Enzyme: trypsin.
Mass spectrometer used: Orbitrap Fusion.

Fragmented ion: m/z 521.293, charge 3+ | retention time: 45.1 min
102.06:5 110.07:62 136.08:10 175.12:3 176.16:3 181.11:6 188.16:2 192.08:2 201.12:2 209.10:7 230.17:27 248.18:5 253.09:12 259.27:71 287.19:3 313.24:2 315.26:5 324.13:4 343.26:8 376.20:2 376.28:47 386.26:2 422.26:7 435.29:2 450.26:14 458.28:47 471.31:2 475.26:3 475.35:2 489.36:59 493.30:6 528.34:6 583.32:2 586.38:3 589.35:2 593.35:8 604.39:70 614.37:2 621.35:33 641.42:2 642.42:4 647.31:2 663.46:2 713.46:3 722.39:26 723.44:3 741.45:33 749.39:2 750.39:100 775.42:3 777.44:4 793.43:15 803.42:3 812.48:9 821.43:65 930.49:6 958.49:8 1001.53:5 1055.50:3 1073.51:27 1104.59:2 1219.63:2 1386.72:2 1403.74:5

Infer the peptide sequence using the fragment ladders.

The precursor appears at m/z 521.293 with charge 3+; its neutral mass is 1560.857 Da.

Beginning at water plus a proton (19.018), read the y ions from the C-terminus:
y1 376.28: +357.26 = K(+229.16)
y2 489.36: +113.08 = L/I
y3 604.39: +115.03 = D
y4 741.45: +137.06 = H
y5 812.48: +71.03 = A
y7 1104.59: +292.11 = perhaps E + Y (order unknown)
y8 1219.63: +115.04 = D
Spacing between the final y ion and MH+: 342.23 = L/I with the terminal +229.16

b ladder, read from the N-terminal end, beginning with a proton (1.007):
b1 343.26: +342.25 = L/I with the terminal +229.16
b2 458.28: +115.02 = D
b3 621.35: +163.07 = Y
b4 750.39: +129.04 = E
b5 821.43: +71.04 = A
b6 958.49: +137.06 = H
b7 1073.51: +115.02 = D
Remaining mass between the last b ion and MH+ - H2O: 470.34 = perhaps K(+229.16) + L/I (order unknown)

Peptide match (tmt)-LDYEAHDIK(tmt); calc. mass 1560.855 Da. The steps do not tell L from I, so the letters chosen there are not shown by the ladders.

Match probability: 0.99
Identified fragments: 102.06 E immonium | 110.07 H immonium | 136.08 Y immonium | 181.11 int AH-CO | 209.10 int AH | 230.17 tag ion | 253.09 int HD | 315.26 a1 | 324.13 int AHD | 343.26 b1 | 376.28 y1 | 458.28 b2 | 489.36 y2 | 586.38 y3-H2O | 593.35 a3 | 604.39 y3 | 621.35 b3 | 722.39 a4 | 723.44 y4-H2O | 741.45 y4 | 750.39 b4 | 793.43 a5 | 803.42 b5-H2O | 812.48 y5 | 821.43 b5 | 930.49 a6 | 958.49 b6 | 1055.50 b7-H2O | 1073.51 b7 | 1104.59 y7 | 1219.63 y8
Probably mixed in: (tmt)-IQGIAAEGDVGSGR, charge 3, m/z 520.28; its peaks: 175.12 y1 | 376.20 y4 | 471.31 b2 | 475.26 y5 | 528.34 b3 | 641.42 b4 | 647.31 y7